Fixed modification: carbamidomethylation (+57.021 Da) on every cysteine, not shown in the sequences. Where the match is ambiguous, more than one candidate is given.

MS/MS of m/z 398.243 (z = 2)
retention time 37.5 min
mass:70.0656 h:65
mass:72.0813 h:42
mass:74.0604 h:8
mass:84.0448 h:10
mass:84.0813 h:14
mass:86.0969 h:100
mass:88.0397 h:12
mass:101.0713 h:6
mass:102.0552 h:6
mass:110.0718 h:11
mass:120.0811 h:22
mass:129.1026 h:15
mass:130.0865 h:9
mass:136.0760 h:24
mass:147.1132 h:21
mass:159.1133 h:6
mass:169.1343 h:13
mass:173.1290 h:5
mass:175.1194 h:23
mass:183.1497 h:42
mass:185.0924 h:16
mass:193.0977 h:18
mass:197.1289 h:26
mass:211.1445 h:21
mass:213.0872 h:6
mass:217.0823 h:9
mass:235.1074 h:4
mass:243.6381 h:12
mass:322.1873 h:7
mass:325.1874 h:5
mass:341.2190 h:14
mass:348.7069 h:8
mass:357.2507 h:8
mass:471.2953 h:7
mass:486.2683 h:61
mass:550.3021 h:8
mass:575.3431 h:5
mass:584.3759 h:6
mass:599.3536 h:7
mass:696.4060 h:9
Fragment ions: 175.1194 [y1 +R] | 486.2683 [y4 +PVD] | 243.6381 [y4²⁺] | 599.3536 [y5 +I] | 696.4060 [y6 +P] | 348.7069 [y6²⁺] | 197.1289 [b2 +VP] | 169.1343 [a2] | 183.1497 [internal-PI-CO] | 211.1445 [internal-PI] | 70.0656 [immonium P] | 72.0813 [immonium V] | 86.0969 [immonium L/I] | 88.0397 [immonium D]
Interpretation: VPIPVDR
Estimated confidence: 0.98
PTMs: none
Formula: C36H62N10O10
Share of listed intensity explained: 62%
Cleavages seen: 4 of 6
Protein match: Glycerol-3-phosphate dehydrogenase, mitochondrial (Gpd2, Q64521)
Neutral mass: 794.471 Da
Residues the ladder does not order: P4-D6

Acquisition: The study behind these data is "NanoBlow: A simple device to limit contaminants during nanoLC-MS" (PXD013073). Organism: Mus musculus. Conditions of this sample: material: brain tryptic digest; dose: 100 ng peptide injected. Protein cleavage by trypsin. Peptides were fragmented with HCD and the spectra were recorded on Q Exactive.